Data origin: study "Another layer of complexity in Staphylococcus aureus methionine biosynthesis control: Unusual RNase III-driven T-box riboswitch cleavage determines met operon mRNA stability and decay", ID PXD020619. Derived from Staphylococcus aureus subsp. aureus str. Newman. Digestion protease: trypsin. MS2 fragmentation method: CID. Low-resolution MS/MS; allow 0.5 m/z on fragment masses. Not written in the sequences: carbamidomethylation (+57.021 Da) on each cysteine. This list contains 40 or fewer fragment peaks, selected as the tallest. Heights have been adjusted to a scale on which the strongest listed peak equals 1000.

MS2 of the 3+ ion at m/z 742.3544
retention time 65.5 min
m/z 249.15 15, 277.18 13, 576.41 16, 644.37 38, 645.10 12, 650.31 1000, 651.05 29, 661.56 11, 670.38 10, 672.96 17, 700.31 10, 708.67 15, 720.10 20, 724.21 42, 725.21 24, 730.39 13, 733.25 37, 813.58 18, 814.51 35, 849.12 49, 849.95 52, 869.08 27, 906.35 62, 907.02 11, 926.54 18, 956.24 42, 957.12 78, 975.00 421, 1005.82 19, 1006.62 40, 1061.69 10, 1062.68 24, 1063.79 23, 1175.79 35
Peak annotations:
ion	m/z
y17^3	650.31
y15^2	869.08
y17^2	975.00
Proposed peptides:
1. YLPDGSDNPDFNPNK[+8.0142]PQYK[+8.0142]: 0.60
Measured neutral mass: 2224.041 Da